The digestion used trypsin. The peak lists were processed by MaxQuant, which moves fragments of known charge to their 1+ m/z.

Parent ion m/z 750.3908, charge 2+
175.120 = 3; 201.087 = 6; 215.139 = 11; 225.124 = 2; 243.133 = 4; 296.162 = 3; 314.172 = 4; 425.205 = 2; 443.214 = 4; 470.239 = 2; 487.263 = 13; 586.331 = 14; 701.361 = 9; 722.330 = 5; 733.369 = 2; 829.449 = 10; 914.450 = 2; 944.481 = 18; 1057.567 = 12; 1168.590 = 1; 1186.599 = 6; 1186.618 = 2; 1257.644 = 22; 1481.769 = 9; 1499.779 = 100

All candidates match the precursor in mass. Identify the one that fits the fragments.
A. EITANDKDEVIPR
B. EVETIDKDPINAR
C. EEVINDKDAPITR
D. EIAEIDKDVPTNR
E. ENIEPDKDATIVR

D = EIAEIDKDVPTNR. b and y ions that find a matching peak: 3 for A, 1 for B, 1 for C, 13 for D and 1 for E.

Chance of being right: 0.99
Explained peaks:
y1: 175.12
AE internal: 201.09
a2: 215.14
b2-H2O: 225.12
b2: 243.13
b3-H2O: 296.16
b3: 314.17
b4-H2O: 425.21
b4: 443.21
y4-NH3: 470.24
y4: 487.26
y5: 586.33
y6: 701.36
y7: 829.45
b8: 914.45
y8: 944.48
y9: 1057.57
y10-H2O: 1168.59
y10: 1186.60
y11: 1257.64
precursor: 1499.78